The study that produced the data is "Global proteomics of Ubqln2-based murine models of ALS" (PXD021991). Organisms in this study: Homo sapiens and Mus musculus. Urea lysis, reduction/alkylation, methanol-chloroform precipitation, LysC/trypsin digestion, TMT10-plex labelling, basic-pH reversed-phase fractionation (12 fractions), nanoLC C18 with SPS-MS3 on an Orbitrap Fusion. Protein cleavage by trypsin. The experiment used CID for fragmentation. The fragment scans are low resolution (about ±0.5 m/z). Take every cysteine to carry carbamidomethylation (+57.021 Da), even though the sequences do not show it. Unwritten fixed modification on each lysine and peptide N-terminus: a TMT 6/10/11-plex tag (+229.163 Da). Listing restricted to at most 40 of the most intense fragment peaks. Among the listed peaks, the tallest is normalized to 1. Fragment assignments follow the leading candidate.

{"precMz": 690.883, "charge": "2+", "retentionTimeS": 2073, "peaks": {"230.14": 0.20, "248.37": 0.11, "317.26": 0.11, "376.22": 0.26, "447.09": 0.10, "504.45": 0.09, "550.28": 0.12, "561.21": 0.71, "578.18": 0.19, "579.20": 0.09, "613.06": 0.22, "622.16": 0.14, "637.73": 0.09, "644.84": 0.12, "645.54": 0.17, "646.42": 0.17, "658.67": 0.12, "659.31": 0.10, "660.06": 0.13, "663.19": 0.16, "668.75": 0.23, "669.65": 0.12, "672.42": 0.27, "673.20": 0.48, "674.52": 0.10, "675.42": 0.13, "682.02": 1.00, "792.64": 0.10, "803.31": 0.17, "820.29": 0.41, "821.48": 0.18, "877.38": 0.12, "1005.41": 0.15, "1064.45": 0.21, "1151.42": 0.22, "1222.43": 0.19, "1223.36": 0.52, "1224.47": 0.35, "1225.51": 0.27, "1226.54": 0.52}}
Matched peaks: 376.22 (y1); 447.09 (y2); 561.21 (y4); 803.31 (y6); 1064.45 (y8); 317.26 (b1); 578.18 (b3); 820.29 (b5); 877.38 (b6); 1005.41 (b8); 550.28 (a3); 673.20 (b4-H2O or y5-NH3); 682.02 (precursor-H2O^2+); 579.20 (b3 isotope); 821.48 (b5 isotope)
Leading candidate: SCTLEGGAK (prob. 99%)
Modified residues: only the fixed ones
Chemical formula: C52[13C]8H103N13[15N]2O19S
Calculated monoisotopic mass: 1379.7484 Da
Share of listed intensity explained: 47%
Backbone bonds with an ion: 6 of 8